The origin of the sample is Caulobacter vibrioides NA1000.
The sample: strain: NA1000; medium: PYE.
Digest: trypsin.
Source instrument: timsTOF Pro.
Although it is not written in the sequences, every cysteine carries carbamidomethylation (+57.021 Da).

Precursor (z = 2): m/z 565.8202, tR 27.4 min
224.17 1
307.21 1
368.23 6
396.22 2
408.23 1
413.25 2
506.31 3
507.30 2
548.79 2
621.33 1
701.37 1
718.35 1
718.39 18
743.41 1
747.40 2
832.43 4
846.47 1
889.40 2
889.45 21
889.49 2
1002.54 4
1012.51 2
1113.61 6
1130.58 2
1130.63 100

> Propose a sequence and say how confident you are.
KLGNPDFLAR [near certain]

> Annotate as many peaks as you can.
m/z 224.17: b2-H2O
m/z 396.22: b4-NH3
m/z 413.25: b4
m/z 506.31: y4
m/z 621.33: y5
m/z 718.39: y6
m/z 832.43: y7
m/z 889.45: y8
m/z 1002.54: y9
m/z 1130.63: parent

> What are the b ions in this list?
b4.

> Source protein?
Valine--tRNA ligase (valS, Q9A8N3), residues 863 to 872.

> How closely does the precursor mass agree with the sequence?
Calc. m/z 565.8195, error +1.3 ppm.

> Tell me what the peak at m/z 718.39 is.
m/z 718.39: y6, the last 6 residues (PDFLAR), charge 1+.